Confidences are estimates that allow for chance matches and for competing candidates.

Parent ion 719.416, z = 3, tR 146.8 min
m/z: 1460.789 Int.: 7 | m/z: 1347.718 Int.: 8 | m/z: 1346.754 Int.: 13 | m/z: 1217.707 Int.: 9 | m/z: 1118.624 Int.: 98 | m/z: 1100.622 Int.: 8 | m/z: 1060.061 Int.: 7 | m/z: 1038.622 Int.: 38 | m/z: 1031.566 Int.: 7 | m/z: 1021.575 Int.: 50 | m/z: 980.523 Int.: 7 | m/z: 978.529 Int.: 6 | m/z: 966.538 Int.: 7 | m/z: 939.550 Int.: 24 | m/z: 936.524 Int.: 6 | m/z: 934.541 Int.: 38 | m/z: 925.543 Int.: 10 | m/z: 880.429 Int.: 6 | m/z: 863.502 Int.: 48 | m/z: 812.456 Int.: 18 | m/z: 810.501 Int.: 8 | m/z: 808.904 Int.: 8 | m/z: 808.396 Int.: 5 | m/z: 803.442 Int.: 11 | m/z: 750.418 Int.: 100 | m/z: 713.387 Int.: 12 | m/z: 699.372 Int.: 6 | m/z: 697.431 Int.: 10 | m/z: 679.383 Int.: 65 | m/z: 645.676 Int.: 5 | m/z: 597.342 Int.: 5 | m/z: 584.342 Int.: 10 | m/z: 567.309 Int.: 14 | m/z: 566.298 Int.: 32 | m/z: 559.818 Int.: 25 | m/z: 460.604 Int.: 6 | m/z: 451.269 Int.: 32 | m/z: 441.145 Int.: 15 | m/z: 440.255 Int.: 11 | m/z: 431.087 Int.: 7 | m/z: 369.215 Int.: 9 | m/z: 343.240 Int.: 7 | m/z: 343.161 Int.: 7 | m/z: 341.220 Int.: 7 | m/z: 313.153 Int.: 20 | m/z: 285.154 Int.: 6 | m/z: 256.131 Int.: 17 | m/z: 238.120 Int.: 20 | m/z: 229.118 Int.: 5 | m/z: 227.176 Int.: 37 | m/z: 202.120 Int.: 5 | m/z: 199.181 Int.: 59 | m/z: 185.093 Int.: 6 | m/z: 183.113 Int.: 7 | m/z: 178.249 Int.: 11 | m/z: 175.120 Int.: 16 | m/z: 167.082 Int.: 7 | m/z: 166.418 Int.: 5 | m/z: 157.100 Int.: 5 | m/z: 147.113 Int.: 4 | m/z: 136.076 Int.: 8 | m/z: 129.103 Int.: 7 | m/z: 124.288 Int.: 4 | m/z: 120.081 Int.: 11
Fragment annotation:
136.076  Y immonium
157.100  int PS-CO
167.082  int PS-H2O
175.120  y(1)
185.093  int PS
199.181  a(2)
227.176  b(2)
229.118  int LD
238.120  int PSA-H2O
256.131  int PSA
343.161  int LDN
369.215  int PSAL
440.255  int PSALA
451.269  y(3)
559.818  y(10) 2+
566.298  y(4)
679.383  y(5)
697.431  b(6)
750.418  y(6)
810.501  b(7)
863.502  y(7)
934.541  y(8)
939.550  b(8)
1021.575  y(9)
1038.622  b(9)
1100.622  y(10)-H2O
1118.624  y(10)
1217.707  y(11)
1346.754  y(12)
Rank 1: ILLDNKLEVPSALAIDYIR (99%)
Matched intensity: 74%; Cleavages seen: 13 of 18; Stretches of unproven order: L3-K6, Y17-I18

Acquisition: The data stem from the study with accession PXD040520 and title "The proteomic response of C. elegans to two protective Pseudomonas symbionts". Species of origin: Caenorhabditis elegans. Experimental condition: material: whole body; genotype: wild type; treatment: Pseudomonas lurida MYb11; time: 12 h post L4 (young adult); medium: peptone-free medium plates. The protease used was trypsin. These are HCD spectra acquired on Orbitrap Fusion Lumos.